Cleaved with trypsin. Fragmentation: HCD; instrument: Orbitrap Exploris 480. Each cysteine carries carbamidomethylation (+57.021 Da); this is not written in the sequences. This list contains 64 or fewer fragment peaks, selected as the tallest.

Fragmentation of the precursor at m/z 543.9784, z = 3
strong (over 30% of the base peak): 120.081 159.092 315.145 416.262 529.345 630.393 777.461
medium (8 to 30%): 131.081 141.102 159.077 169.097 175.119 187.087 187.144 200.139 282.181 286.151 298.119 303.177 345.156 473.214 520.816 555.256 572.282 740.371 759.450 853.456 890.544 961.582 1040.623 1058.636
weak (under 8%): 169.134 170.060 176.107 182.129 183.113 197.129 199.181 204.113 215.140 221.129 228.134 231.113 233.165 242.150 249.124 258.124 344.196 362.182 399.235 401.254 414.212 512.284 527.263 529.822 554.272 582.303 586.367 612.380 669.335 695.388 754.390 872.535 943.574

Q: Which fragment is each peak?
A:
m/z 120.081: F immonium
m/z 131.081: a2+
m/z 141.102: int PA-CO
m/z 159.077: b2+
m/z 159.092: W immonium
m/z 169.097: int PA
m/z 169.134: int VP-CO
m/z 175.119: y1+
m/z 187.144: int TL-CO
m/z 197.129: int VP
m/z 200.139: int QV-CO
m/z 215.140: int TL
m/z 221.129: int FT-CO
m/z 228.134: int QV
m/z 231.113: int FT-H2O
m/z 242.150: int LQ
m/z 249.124: int FT
m/z 258.124: int AW
m/z 282.181: int PAL
m/z 286.151: y2-NH3+
m/z 303.177: y2+
m/z 315.145: int WQ
m/z 345.156: b3+
m/z 399.235: y3-NH3+
m/z 414.212: int WQV
m/z 416.262: y3+
m/z 473.214: b4+
m/z 520.816: y9-H2O++
m/z 529.345: y4+
m/z 529.822: y9++
m/z 554.272: b5-H2O+
m/z 555.256: b5-NH3+
m/z 572.282: b5+
m/z 612.380: y5-H2O+
m/z 630.393: y5+
m/z 669.335: b6+
m/z 740.371: b7+
m/z 759.450: y6-H2O+
m/z 777.461: y6+
m/z 853.456: b8+
m/z 872.535: y7-H2O+
m/z 890.544: y7+
m/z 943.574: y8-H2O+
m/z 961.582: y8+
m/z 1040.623: y9-H2O+
m/z 1058.636: y9+

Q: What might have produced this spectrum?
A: SAWQVPALFTLLQR (prob. 0.90)

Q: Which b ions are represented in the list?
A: b2, b3, b4, b5, b6, b7 and b8.

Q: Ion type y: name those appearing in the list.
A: y1, y2, y3, y4, y5, y6, y7, y8 and y9.

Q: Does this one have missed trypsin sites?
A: There are none.

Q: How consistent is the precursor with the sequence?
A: Theoretical m/z = 543.9752, thus error = +5.8 ppm.